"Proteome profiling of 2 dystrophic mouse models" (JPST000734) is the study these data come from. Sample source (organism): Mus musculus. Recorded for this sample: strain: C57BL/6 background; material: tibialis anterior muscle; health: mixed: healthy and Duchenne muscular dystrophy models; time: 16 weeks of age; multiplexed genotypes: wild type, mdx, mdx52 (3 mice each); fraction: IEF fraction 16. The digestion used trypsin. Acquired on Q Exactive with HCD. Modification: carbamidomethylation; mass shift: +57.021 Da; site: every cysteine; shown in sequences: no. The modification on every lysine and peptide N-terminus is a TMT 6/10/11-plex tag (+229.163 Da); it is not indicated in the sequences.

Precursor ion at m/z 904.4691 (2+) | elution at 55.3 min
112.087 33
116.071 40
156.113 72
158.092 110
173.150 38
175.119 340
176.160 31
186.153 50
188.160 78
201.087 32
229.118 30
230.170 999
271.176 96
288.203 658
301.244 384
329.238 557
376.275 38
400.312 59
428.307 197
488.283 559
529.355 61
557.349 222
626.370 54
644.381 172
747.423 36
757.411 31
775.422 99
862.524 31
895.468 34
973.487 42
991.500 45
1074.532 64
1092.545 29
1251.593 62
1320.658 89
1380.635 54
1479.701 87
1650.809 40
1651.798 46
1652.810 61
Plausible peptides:
- VVESMQ[+0.9840]STLDAEIR [probable, 95%]
PTMs: deamidation on Q6; Chemical formula: C73[13C]4H131N18[15N]O28S; Calculated mass: 1806.9236 Da; Precursor mass error: +0.0 ppm; Explained intensity: 91%; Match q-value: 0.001; Measured neutral mass: 1806.924 Da
Fragment matches:
112.087 33 imm. R-NH3
116.071 40 ?
156.113 72 ?
158.092 110 y1-NH3
173.150 38 ?
175.119 340 y1
176.160 31 ?
186.153 50 ?
188.160 78 ?
201.087 32 int AE
229.118 30 int VE
230.170 999 tag ion
271.176 96 y2-NH3
288.203 658 y2
301.244 384 a1
329.238 557 b1
376.275 38 ?
400.312 59 a2
428.307 197 b2
488.283 559 y4
529.355 61 a3
557.349 222 b3
626.370 54 b4-H2O
644.381 172 b4
747.423 36 a5
757.411 31 b5-H2O
775.422 99 b5
862.524 31 ?
895.468 34 prec-H2O^2
973.487 42 b7-H2O
991.500 45 b7
1074.532 64 b8-H2O
1092.545 29 b8
1251.593 62 y11
1320.658 89 b10
1380.635 54 y12
1479.701 87 y13
1650.809 40 ?
1651.798 46 ?
1652.810 61 ?